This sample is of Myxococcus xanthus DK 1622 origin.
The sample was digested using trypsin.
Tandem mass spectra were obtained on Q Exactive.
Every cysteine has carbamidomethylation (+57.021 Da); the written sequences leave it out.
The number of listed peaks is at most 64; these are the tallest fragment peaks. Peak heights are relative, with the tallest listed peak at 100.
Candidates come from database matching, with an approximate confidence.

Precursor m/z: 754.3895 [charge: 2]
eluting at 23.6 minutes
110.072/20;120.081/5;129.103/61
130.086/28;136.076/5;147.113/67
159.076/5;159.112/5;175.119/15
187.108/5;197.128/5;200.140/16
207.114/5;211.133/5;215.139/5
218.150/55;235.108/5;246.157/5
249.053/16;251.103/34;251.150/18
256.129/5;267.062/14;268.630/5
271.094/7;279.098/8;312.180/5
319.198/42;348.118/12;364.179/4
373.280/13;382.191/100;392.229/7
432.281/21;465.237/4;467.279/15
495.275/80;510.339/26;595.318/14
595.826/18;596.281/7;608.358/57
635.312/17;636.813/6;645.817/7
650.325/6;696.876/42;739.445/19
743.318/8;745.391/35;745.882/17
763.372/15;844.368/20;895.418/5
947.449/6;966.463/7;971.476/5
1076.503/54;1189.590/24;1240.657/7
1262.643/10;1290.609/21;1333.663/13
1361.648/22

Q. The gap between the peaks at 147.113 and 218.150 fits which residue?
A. The separation is 71.037, consistent with alanine (A) at residue mass 71.037.

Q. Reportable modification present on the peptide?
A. No, none.

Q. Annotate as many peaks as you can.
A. 147.113 is y1 | 218.150 is y2 | 319.198 is y3 | 432.281 is y4 | 696.876 is y12++ | 279.098 is b2 | 635.312 is b5 | 763.372 is b6 | 382.191 is b6++ | 947.449 is b8 | 1076.503 is b9 | 1189.590 is b10 | 1290.609 is b11 | 645.817 is b11++ | 1361.648 is b12 | 129.103 is y1-H2O | 130.086 is y1-NH3 | 200.140 is y2-H2O | 348.118 is b3-H2O | 636.813 is b11-H2O++ | 251.103 is a2 | 1262.643 is a11 | 745.391 is precursor-H2O++ | 745.882 is precursor-NH3++ | 197.128 is internal LT-H2O | 215.139 is internal LT | 136.076 is imm(Y)

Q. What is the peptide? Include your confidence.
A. DYSLRQPSELTAK
Certainty: confident, 99%

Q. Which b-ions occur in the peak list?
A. b2, b5, b6, b8, b9, b10, b11 and b12.